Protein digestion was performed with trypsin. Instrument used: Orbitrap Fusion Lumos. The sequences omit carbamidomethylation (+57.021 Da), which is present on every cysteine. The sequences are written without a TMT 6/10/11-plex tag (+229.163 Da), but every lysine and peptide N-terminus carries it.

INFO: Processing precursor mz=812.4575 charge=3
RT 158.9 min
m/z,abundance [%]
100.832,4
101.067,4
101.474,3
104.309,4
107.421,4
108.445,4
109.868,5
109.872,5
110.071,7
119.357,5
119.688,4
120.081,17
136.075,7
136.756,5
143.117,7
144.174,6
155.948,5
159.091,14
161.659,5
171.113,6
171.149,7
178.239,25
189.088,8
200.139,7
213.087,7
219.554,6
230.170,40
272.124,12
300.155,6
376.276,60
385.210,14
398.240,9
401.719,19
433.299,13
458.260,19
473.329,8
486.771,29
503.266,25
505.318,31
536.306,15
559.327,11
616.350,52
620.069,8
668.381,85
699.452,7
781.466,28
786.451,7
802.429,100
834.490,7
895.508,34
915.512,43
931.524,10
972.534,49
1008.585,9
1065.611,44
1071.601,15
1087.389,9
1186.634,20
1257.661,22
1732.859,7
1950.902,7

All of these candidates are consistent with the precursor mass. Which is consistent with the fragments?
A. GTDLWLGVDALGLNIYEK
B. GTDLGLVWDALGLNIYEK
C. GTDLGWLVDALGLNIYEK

Pick A, GTDLWLGVDALGLNIYEK.

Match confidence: very strong, 99%
Interpreted peaks: 802.429 = b5, 668.381 = y3, 376.276 = y1, 616.350 = b4, 972.534 = b7, 1065.611 = y7, 915.512 = b6, 230.170 = intact tag, 895.508 = y5, 505.318 = y2, 781.466 = y4, 503.266 = b3, 1257.661 = b10, 1186.634 = b9, 1071.601 = b8, 385.210 = int LGVD, 159.091 = immonium W, 272.124 = int GVD, 1008.585 = y6, 398.240 = int LGLN, 143.117 = int LG-CO, 136.075 = immonium Y, 300.155 = int DAL, 171.113 = int LG